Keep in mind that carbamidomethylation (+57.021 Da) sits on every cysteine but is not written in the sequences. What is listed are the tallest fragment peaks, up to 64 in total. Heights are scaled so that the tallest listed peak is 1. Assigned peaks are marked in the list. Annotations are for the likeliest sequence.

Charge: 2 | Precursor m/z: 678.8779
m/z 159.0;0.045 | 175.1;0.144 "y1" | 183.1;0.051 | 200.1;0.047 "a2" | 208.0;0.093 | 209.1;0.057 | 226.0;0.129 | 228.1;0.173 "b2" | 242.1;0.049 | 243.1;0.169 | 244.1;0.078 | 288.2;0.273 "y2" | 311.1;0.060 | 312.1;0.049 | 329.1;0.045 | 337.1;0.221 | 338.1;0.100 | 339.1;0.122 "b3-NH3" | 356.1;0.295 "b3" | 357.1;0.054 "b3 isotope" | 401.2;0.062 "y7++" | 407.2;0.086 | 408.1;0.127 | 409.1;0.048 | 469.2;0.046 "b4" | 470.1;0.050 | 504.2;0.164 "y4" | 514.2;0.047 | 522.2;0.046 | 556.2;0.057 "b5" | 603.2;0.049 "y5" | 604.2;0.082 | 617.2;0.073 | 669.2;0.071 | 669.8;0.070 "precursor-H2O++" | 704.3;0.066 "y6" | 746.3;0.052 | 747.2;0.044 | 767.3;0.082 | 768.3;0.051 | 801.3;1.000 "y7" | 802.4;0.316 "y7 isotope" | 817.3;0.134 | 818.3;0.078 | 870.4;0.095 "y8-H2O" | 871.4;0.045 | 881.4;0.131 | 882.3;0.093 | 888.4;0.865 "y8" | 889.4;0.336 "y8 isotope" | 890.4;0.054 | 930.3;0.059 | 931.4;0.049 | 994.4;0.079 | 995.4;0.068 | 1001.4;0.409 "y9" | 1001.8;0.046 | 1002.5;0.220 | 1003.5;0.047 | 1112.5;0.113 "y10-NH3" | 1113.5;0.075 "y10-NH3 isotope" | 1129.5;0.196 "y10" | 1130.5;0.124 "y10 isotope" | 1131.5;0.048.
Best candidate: INQLSPTVSEIR - high, 99%
Formula: C58H101N17O20 | Calculated monoisotopic mass: 1355.7409 Da | Precursor mass error: +0.3 ppm | Protein: Acetolactate synthase, large subunit (Tery_1928, Q113Z1) | Organism: Trichodesmium erythraeum

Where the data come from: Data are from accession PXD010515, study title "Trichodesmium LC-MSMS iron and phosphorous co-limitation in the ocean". Material from Trichodesmium erythraeum IMS101 was analysed. Recorded for this sample: strain: IMS101. The proteins had been digested by trypsin. Note that the instrument was Orbitrap Fusion. The fragment scans are low resolution (about ±0.5 m/z).